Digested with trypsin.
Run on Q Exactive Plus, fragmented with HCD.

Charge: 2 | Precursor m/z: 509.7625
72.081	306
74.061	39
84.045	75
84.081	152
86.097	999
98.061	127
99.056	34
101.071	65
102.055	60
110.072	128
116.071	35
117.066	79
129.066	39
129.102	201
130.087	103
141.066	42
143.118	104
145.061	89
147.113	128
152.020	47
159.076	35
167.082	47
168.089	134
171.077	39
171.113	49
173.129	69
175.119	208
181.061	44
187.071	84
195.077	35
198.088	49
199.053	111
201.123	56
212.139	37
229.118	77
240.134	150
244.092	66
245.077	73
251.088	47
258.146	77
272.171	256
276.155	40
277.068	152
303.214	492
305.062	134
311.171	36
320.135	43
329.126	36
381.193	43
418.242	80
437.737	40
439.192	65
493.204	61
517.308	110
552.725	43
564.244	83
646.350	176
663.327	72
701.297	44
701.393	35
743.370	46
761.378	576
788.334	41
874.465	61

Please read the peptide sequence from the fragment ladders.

With a charge of 2+, the precursor at m/z 509.7625 amounts to 1017.510 Da as a neutral molecule.

y series, read from the C-terminus, starting from water plus a proton (19.018):
y1 175.119: +156.101 = R
y2 303.214: +128.095 = K
y3 418.242: +115.028 = D
y4 517.308: +99.066 = V
y5 646.350: +129.042 = E
y6 761.378: +115.028 = D
y7 874.465: +113.087 = L/I
Step from the final y ion to the whole peptide (MH+): 144.05 = a gap that fits G + S (order open)

b ladder from the N-terminus, baseline proton = 1.007:
b2 145.061: +144.054 = a gap that fits G + S (order open)
b3 258.146: +113.085 = L/I

Reading, N- to C-terminus: (144.054 Da)LDEVDKR (unresolved stretches are given as masses). Mass does not tell L from I, so L stands for either.

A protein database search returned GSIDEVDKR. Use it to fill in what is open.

144.054: GS, 144.053 by calculation
Its calculated mass is 1017.509 Da, and the precursor gives 1017.510.

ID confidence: almost certain, 99%
Peak labels: 72.081 [imm. V]; 84.045 [imm. E-H2O]; 84.081 [imm. K-NH3]; 86.097 [imm. L/I]; 102.055 [imm. E]; 117.066 [a2]; 145.061 [b2]; 173.129 [int SI-CO]; 175.119 [y1]; 201.123 [int SI]; 229.118 [int ID]; 240.134 [b3-H2O]; 245.077 [int DE]; 258.146 [b3]; 303.214 [y2]; 381.193 [y6++]; 418.242 [y3]; 437.737 [y7++]; 517.308 [y4]; 646.350 [y5]; 743.370 [y6-H2O]; 761.378 [y6]; 874.465 [y7]